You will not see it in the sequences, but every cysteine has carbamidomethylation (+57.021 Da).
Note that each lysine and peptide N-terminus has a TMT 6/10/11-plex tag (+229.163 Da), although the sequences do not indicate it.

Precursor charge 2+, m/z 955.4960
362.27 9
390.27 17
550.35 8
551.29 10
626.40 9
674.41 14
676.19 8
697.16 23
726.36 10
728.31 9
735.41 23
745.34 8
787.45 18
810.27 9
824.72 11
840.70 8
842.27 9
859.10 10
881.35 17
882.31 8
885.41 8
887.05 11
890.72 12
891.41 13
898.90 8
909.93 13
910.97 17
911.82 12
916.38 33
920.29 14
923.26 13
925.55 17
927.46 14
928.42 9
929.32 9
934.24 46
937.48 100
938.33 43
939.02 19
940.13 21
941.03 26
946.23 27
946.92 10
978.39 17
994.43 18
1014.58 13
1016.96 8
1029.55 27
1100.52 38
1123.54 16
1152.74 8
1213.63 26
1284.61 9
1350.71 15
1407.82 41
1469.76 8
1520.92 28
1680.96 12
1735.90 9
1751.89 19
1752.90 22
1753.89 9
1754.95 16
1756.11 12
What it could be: {"CLGGGLELAIACQYR": "99%"}
Formula: C79[13C]4H137N22[15N]O24S2
Theoretical neutral mass: 1908.9753 Da
Error: +1.1 ppm
Intensity explained: 32%
Bond coverage: 11 of 14
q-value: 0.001
Protein match: Trifunctional enzyme subunit alpha, mitochondrial (Hadha, Q8BMS1)
Organism: Mus musculus
Observed mass: 1908.977 Da
Order not fixed by the main ion series: C12-Y14
Annotated peaks:
a1 362.27
b1 390.27
b5 674.41
y12^2+ 676.19
y5 697.16
b6 787.45
y6 810.27
y7 881.35
y7 isotope 882.31
b7 916.38
y8 994.43
b8 1029.55
b9 1100.52
y9 1123.54
b10 1213.63
b11 1284.61
y12 1350.71
y13 1407.82
b14 1735.90

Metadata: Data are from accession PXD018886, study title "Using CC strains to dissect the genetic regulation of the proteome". Material from Mus musculus was analysed. Liver proteomes from male and female mice of 58 Collaborative Cross inbred strains were profiled to study genetic and sex regulation of protein abundance and map protein QTLs. Samples were multiplexed in twelve TMT11plex sets with a pooled reference channel, each fractionated before LC-MS/MS. The protease here was trypsin. Fragmentation was carried out by CID, with Orbitrap Fusion Lumos as the instrument. Expect fragment mass errors of up to 0.5 m/z.